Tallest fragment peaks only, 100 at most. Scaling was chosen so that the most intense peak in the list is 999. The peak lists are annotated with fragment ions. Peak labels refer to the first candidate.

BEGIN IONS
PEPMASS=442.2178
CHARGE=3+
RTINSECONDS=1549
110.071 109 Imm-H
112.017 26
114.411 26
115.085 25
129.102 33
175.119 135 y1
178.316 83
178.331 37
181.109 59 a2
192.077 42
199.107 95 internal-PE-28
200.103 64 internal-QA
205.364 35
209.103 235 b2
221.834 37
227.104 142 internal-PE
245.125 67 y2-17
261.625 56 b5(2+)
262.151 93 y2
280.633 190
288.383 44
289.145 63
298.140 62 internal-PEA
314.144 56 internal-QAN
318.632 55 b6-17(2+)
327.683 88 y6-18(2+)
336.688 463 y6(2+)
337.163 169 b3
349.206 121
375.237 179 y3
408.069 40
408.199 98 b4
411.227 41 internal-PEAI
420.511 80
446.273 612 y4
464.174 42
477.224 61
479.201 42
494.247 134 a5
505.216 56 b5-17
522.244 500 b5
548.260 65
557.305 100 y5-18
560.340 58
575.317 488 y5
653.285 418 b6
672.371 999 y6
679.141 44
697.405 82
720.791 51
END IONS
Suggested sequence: AHQANMPEAISR (confident, 99%)
Modifications: none
Precursor mass error: -2.9 ppm
Intensity explained: 81%
Backbone bonds with an ion: 10 of 11
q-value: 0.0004

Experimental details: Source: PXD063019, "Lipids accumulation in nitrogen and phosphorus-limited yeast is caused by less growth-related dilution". Species listed for the study: Yarrowia lipolytica and Rhodotorula toruloides. Sample conditions: strain: IFO0880; material: cells; method: label-free data-dependent acquisition, Orbitrap Fusion Lumos. Proteins were subjected to digestion with trypsin. Peptide fragmentation: HCD.